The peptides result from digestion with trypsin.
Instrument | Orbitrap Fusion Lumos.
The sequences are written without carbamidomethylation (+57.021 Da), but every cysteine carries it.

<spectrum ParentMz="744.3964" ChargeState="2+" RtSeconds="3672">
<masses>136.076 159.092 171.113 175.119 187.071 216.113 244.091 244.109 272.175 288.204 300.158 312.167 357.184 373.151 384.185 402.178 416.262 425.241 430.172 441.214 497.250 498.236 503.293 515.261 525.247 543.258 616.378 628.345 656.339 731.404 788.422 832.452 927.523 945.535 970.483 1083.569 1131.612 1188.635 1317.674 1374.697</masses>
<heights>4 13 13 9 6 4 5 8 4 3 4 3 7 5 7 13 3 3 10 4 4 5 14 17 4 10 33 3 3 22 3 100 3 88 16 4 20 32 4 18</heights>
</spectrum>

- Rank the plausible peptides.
  * IGEGWITDLSQLR (confidence 99%)

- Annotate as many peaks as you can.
  y_1: 175.119
y_2: 288.204
y_3: 416.262
y_4: 503.293
y_5: 616.378
y_6: 731.404
y_7: 832.452
y_8: 945.535
y_9: 1131.612
y_10: 1188.635
y_11: 1317.674
y_12: 1374.697
b_2: 171.113
b_3: 300.158
b_5: 543.258
b_6: 656.339
y_8-H2O: 927.523
b_5-H2O: 525.247
a_5: 515.261
a_6: 628.345
internal GE: 187.071
internal GW-CO: 216.113
internal GEG: 244.091
internal GW: 244.109
internal EGW: 373.151
internal GEGW: 430.172
imm W: 159.092

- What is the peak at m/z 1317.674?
  m/z 1317.674: y_11, the last 11 residues (EGWITDLSQLR), charge 1+.

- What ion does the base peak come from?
  The peak at m/z 832.452 is y_7: the last 7 residues (TDLSQLR), charge 1+.

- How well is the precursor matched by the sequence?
  A theoretical m/z of 744.3963 puts the error at +0.2 ppm.

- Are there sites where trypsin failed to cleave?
  Zero.